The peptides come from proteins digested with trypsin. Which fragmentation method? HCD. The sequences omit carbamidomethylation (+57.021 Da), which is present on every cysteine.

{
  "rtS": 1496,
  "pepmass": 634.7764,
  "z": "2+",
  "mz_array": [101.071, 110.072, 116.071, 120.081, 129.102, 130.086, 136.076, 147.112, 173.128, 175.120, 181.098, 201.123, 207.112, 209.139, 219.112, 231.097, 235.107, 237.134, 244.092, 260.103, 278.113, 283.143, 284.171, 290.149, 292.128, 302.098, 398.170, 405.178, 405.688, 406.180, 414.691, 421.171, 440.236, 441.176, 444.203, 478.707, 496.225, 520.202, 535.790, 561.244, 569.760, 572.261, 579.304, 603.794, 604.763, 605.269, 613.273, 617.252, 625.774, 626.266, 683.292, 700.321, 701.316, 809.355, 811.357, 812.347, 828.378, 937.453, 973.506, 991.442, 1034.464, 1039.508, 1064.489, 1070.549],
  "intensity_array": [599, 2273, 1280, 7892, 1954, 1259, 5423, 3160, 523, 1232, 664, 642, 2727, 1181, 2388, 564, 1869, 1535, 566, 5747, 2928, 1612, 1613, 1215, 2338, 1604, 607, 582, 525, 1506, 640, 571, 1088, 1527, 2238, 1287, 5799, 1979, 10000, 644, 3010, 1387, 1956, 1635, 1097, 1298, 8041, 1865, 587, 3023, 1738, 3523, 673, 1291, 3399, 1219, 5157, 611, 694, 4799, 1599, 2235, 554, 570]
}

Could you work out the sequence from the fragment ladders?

A neutral mass of 1267.538 Da follows from the precursor at m/z 634.7764 with charge 2+.

y ions, from the C-terminus, starting at water plus a proton (19.018):
y1 147.112: +128.094 = K
y2 284.171: +137.059 = H
y3 444.203: +160.032 = C(+57.02)
y4 572.261: +128.058 = Q
y5 700.321: +128.060 = Q
y6 828.378: +128.057 = Q
y7 991.442: +163.064 = Y
The gap from the last y ion to the whole peptide (MH+) is 277.10, which corresponds to possibly N + Y (order not shown)

We read the b series from the N-terminus, starting from a proton (1.007):
b2 278.113: +277.106 = possibly N + Y (order not shown)
b3 441.176: +163.063 = Y

These steps get as far as [277.106]YQQQCHK, leaving the gaps open.

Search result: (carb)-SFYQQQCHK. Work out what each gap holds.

277.106 Da is (carb)-SF, whose residues add up to 277.106.
The whole peptide comes to 1267.540 Da, against 1267.538 measured.

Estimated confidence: secure, 99%
Assigned peaks: 147.112 (y1); 284.171 (y2); 444.203 (y3); 572.261 (y4); 700.321 (y5); 828.378 (y6); 414.691 (y6++); 991.442 (y7); 496.225 (y7++); 569.760 (y8++); 278.113 (b2); 441.176 (b3); 129.102 (y1-H2O); 130.086 (y1-NH3); 683.292 (y5-NH3); 811.357 (y6-NH3); 406.180 (y6-NH3++); 561.244 (y8-NH3++); 260.103 (b2-H2O); 625.774 (parent-H2O++); 626.266 (parent-NH3++); 292.128 (YQ internal); 101.071 (imm. Q); 110.072 (imm. H); 120.081 (imm. F); 136.076 (imm. Y)